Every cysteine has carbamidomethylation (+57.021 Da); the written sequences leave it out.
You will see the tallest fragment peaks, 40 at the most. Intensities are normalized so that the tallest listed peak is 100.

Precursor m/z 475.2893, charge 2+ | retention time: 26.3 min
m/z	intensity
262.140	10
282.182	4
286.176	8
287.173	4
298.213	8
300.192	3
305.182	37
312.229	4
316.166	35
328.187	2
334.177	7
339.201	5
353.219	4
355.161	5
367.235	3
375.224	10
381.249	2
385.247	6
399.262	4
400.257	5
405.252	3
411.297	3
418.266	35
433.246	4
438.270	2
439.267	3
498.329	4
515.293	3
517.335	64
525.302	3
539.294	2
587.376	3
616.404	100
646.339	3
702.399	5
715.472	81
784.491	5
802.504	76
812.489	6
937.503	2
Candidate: FSVVVLSAK
Conf.: 0.99
Monoisotopic mass: 948.5644 Da
Explained intensity: 86%
Precursor neutral mass: 948.564 Da
Order not fixed by the main ion series: S7-K9
Peak labels: [(305.182, "y3"), (418.266, "y4"), (517.335, "y5"), (616.404, "y6"), (715.472, "y7"), (802.504, "y8"), (334.177, "b3"), (433.246, "b4"), (287.173, "y3-H2O"), (400.257, "y4-H2O"), (300.192, "y6-NH3++"), (784.491, "y8-H2O"), (316.166, "b3-H2O"), (405.252, "a4"), (286.176, "SVV internal"), (298.213, "VVV internal"), (312.229, "VVL internal"), (385.247, "SVVV internal"), (399.262, "VVLS internal"), (411.297, "VVVL internal")]

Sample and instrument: Organism(s): Myxococcus xanthus DK 1622. Sample conditions: strain: DK1622 background; material: cells. Proteolysis: trypsin. Fragmentation: HCD; instrument: Orbitrap Exploris 480.